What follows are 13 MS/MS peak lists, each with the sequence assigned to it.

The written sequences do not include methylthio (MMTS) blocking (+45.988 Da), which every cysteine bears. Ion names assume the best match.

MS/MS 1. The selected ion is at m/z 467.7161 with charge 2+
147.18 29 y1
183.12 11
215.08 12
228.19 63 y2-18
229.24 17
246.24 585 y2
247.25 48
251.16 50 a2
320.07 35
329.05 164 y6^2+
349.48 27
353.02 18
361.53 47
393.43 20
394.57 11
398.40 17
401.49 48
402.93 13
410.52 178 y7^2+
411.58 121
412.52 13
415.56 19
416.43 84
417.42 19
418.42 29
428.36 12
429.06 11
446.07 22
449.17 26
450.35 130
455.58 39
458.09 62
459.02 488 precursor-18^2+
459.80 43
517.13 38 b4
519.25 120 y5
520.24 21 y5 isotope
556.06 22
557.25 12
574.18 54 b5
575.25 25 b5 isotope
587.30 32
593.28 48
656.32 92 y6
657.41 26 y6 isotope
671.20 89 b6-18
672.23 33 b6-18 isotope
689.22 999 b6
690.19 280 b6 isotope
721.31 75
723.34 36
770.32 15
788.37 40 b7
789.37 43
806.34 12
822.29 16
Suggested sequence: DYHTGDVK [0.99]
Modifications: none; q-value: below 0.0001; Organism: Bemisia tabaci; Measured neutral mass: 933.418 Da

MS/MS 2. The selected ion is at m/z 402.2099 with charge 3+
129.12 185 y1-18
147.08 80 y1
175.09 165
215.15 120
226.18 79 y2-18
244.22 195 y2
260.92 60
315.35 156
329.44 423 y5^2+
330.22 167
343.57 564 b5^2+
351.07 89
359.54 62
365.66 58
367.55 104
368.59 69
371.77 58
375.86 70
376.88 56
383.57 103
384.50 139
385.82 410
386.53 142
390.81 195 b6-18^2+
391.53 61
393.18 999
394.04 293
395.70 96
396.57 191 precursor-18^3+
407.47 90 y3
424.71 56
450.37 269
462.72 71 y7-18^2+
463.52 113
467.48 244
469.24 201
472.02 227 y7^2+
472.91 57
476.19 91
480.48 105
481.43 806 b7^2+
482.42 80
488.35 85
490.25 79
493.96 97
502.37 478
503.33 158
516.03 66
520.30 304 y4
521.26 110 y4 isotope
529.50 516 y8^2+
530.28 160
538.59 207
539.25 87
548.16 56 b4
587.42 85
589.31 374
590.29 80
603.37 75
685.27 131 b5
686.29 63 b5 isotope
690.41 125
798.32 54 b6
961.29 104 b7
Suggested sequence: FDREHLYPK [0.99]
Modifications: none; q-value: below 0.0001; Organism: Bemisia tabaci; Measured neutral mass: 1203.608 Da

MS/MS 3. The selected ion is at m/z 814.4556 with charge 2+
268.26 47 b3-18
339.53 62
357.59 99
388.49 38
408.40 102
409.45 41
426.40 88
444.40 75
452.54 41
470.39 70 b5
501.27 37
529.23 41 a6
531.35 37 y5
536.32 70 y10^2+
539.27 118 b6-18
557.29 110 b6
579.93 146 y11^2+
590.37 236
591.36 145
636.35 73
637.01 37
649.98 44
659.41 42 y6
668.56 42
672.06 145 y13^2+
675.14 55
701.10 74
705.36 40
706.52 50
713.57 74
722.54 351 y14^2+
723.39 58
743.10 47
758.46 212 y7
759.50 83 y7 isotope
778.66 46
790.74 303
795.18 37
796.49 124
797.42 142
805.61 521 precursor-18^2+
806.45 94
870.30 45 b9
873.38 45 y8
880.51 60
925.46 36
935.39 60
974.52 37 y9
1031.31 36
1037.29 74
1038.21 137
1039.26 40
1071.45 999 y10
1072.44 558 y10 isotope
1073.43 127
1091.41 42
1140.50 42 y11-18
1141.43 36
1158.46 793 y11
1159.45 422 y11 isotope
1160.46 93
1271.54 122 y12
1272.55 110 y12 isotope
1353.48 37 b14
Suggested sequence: AITALSPTDVQNAAKK [0.99]
Modifications: none; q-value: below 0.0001; Organism: Bemisia tabaci; Measured neutral mass: 1626.897 Da

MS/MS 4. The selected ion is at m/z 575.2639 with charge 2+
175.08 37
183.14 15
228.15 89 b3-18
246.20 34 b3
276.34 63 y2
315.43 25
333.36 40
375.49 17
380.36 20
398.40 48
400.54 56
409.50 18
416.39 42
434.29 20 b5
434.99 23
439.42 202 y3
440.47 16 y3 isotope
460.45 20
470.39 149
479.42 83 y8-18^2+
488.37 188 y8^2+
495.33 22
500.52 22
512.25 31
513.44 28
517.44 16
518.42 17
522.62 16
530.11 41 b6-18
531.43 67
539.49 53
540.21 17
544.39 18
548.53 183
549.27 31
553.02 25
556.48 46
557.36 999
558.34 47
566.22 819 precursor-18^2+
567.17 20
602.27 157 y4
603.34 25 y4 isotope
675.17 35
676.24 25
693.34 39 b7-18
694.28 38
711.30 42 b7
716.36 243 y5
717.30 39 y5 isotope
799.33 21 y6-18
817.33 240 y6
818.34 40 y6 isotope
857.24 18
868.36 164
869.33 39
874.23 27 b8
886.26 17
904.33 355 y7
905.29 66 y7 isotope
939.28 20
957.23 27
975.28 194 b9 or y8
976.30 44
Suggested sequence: SSASTNYYTR [0.99]
Modifications: none; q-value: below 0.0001; Organism: Bemisia tabaci; Measured neutral mass: 1148.513 Da

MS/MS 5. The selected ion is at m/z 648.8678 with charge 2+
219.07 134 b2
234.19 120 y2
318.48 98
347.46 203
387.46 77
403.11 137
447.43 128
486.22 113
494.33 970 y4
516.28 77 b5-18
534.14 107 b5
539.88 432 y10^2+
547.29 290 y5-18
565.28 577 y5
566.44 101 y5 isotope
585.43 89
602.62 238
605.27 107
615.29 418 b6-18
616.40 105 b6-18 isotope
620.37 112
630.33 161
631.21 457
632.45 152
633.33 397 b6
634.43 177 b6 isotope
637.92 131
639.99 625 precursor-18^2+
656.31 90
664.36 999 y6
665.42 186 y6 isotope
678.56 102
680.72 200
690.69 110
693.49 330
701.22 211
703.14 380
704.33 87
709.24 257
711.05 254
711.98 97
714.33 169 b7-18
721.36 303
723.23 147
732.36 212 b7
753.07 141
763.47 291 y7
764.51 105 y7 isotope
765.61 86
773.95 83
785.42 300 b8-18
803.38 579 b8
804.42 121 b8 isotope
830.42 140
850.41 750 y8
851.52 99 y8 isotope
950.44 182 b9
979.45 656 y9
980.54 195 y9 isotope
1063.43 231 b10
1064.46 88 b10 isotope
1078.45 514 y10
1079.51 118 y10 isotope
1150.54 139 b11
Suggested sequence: AFVESVVAFLSK [0.90]
Modifications: none; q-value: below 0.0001; Measured neutral mass: 1295.721 Da

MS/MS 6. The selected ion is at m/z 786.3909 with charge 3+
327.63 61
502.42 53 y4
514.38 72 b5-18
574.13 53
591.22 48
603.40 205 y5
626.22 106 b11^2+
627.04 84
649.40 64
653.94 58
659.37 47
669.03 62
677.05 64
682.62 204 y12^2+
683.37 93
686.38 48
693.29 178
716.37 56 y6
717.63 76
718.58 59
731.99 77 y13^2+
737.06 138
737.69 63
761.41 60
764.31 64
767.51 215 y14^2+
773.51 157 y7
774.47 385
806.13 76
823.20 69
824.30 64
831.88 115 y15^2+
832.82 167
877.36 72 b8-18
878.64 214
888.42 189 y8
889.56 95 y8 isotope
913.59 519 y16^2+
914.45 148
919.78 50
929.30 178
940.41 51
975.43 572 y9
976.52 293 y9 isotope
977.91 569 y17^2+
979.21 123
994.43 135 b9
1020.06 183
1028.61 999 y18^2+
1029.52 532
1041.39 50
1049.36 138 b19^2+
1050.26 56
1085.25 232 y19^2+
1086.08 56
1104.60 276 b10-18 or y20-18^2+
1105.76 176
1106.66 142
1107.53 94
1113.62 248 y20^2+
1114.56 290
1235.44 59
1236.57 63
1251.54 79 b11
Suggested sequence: MGLTEYEAVKEMSDGITELIK [0.99]
Modifications: none; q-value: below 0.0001; Measured neutral mass: 2356.151 Da

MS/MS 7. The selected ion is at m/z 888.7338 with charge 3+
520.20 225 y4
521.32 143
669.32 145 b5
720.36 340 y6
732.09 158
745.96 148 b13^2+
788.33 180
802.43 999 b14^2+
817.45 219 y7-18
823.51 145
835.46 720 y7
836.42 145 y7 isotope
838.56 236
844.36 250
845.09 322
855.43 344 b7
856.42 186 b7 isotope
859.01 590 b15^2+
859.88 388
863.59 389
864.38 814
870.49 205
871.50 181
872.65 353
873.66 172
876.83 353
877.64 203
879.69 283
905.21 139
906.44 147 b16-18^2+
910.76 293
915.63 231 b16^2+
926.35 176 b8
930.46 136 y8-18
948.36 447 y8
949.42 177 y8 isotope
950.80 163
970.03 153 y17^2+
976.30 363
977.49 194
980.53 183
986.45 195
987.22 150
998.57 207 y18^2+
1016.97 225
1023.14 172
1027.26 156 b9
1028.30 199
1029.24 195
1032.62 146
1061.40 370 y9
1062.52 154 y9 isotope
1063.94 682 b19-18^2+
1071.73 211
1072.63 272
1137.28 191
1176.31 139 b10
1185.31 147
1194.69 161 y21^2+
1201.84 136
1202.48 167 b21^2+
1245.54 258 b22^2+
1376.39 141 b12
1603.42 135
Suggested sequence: IYNDYGEATCEANLLLDSIEESR [0.99]
Modifications: only the fixed ones; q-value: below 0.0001; Organism: Bemisia tabaci; Measured neutral mass: 2663.180 Da

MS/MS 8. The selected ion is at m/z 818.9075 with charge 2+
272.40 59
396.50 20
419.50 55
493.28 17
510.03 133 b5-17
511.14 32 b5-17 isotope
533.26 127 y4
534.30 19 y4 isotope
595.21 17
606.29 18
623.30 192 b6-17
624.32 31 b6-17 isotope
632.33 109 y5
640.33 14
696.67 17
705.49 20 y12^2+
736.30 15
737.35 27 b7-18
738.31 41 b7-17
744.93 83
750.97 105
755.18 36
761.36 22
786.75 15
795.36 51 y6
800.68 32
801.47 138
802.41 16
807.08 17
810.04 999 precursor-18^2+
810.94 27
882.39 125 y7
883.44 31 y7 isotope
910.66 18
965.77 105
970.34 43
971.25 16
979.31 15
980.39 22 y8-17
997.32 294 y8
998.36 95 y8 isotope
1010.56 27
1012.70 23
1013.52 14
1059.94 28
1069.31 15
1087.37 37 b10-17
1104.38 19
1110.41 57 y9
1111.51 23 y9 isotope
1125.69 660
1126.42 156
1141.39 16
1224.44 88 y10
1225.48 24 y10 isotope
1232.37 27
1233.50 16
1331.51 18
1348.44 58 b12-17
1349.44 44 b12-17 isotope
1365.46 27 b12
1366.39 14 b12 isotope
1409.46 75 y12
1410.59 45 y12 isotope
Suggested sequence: QVGQNIDSYVNFPR [0.99]
Modifications: none; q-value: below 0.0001; Organism: Bemisia tabaci; Measured neutral mass: 1635.800 Da

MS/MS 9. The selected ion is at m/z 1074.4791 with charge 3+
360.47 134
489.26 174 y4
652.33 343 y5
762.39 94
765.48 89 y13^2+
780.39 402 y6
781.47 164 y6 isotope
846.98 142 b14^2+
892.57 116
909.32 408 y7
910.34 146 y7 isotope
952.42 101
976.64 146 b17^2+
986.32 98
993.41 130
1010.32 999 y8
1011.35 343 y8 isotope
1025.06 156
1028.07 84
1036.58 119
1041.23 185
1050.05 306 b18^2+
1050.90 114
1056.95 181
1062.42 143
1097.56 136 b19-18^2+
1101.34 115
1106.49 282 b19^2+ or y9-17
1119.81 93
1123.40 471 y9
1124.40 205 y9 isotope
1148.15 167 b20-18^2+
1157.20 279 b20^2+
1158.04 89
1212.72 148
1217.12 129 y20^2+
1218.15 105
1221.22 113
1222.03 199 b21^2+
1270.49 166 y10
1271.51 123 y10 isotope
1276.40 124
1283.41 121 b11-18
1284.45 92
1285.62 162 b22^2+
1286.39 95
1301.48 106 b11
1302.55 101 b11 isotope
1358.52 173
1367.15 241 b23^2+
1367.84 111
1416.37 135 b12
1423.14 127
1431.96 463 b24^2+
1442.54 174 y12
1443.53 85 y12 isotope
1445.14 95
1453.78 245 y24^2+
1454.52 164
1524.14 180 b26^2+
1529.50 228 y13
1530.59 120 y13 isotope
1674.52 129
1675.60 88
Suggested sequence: EGEPFNDYHLVDYLSGDFLTEQYEGQR [0.99]
Modifications: none; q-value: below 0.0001; Measured neutral mass: 3220.415 Da

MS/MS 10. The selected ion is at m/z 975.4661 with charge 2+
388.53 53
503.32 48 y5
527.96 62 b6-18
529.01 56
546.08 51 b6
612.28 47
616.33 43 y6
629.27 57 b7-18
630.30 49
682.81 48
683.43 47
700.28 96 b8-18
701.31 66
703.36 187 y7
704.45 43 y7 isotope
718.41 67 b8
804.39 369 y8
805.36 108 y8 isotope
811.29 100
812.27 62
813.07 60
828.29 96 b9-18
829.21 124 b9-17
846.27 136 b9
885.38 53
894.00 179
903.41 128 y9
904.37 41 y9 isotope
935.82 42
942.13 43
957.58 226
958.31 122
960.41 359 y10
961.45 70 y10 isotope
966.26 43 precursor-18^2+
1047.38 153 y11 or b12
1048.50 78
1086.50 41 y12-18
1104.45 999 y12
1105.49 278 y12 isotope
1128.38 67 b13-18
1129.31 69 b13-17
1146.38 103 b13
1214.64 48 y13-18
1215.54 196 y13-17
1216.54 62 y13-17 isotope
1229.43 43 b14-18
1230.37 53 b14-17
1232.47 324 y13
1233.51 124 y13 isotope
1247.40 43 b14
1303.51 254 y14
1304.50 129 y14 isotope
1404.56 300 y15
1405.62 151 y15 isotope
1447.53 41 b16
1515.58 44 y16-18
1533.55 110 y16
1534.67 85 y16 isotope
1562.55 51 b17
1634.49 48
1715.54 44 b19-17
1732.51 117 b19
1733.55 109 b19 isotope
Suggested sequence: GGGNMETAQGSGVTSLDAVAK [0.99]
Modifications: none; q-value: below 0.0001; Organism: Bemisia tabaci; Measured neutral mass: 1948.918 Da

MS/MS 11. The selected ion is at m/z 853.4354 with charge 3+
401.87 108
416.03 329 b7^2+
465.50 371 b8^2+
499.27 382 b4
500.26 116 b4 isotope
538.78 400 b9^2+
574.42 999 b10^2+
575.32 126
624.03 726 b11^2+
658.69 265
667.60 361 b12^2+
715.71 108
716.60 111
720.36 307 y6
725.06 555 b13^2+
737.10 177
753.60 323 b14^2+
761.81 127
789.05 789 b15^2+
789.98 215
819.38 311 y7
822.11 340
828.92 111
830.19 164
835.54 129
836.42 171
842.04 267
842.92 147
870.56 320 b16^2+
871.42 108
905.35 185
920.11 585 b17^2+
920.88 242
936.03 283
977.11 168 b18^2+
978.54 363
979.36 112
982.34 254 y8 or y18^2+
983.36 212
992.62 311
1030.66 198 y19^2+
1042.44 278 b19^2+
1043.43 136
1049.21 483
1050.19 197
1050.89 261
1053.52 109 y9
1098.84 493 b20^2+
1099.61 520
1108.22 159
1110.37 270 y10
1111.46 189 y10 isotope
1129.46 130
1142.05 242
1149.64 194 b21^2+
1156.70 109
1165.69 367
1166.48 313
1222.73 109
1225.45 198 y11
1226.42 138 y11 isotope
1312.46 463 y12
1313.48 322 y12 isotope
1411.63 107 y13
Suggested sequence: RNEVPPHVFAVSDGAYVNMLTNK [0.99]
Modifications: none; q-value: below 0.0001; Organism: Bemisia tabaci; Measured neutral mass: 2557.284 Da

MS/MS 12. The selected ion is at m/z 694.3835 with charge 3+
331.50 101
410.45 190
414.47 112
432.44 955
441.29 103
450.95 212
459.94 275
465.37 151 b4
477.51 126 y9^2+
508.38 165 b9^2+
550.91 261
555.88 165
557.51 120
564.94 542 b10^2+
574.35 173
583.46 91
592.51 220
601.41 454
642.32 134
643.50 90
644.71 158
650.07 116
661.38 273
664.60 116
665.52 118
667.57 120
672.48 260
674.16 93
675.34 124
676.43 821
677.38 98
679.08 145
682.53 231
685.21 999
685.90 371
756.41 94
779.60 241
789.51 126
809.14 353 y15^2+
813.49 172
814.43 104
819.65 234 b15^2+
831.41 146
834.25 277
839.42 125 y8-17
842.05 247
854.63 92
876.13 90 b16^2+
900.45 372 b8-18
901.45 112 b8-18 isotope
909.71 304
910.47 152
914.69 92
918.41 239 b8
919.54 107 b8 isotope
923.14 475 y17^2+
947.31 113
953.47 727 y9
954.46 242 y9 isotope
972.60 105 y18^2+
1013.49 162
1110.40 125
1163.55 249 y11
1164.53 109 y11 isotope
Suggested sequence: HVIDSHTQPIPAVLEIPSK [0.90]
Modifications: none; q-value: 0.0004; Organism: Bemisia tabaci; Measured neutral mass: 2080.129 Da

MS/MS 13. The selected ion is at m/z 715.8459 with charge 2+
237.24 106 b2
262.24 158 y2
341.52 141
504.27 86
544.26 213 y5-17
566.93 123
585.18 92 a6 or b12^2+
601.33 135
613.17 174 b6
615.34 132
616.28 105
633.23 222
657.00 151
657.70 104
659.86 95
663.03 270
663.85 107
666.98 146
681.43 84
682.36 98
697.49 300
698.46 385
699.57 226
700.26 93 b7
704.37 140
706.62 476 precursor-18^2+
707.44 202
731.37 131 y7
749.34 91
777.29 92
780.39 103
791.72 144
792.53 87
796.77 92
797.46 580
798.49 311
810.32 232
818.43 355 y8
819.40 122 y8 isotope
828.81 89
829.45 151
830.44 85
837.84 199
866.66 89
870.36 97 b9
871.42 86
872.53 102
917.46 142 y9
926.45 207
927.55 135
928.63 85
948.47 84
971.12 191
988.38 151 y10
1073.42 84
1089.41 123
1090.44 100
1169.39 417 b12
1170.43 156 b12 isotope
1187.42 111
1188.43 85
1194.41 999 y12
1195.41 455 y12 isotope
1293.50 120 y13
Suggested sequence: HVGCAVSGLIADSR [0.99]
Modifications: only the fixed ones; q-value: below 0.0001; Organism: Bemisia tabaci; Measured neutral mass: 1429.677 Da

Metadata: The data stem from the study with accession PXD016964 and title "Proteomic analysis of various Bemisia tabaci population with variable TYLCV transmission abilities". The sample was obtained from Bemisia tabaci. Sample details: material: whole adult insects; medium: cotton seedlings. The peptides come from proteins digested with trypsin. For these measurements the instrument was LTQ Orbitrap Velos. The fragment scans are low resolution (about ±0.5 m/z).